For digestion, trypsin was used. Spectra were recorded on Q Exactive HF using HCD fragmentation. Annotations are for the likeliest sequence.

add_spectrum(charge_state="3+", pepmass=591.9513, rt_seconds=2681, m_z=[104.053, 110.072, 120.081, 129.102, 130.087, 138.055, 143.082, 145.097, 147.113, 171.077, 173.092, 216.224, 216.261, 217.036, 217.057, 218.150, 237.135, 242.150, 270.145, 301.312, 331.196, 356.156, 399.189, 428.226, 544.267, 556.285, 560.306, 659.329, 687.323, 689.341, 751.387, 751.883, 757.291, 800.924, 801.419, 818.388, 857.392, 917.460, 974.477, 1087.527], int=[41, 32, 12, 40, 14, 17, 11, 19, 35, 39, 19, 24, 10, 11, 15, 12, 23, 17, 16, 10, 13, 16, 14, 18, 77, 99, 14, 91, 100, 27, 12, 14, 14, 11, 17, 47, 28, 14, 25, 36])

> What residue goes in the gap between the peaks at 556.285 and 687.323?
The gap amounts to 131.038; the matching residue is methionine (M) at residue mass 131.040.

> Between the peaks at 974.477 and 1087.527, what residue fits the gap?
Observed 113.050, residue mass 113.048, matched to proline (P) with oxidation.

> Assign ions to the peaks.
y1 +K	147.113
y2 +A	218.150
y5 +NDL	560.306
y6 +E	689.341
y7 +E	818.388
y8 +V	917.460
y9 +G	974.477
y10 +P(ox)	1087.527
y10^2	544.267
b4	428.226
b6 +AG	556.285
b7 +M	687.323
b9 +P(ox)G	857.392
y1-H2O	129.102
y1-NH3	130.087
b2-NH3^2	120.081
a7	659.329
int(P(ox)G-CO)	143.082
int(P(ox)G)	171.077
int(P(ox)GV)	270.145
int(P(ox)GVE)	399.189
M immonium	104.053

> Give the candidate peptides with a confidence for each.
RVGDAGMP(ox)GVEENDLAK, probability 99%

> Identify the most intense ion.
m/z 687.323 is identified as b7, representing the first 7 residues (RVGDAGM), charge 1+.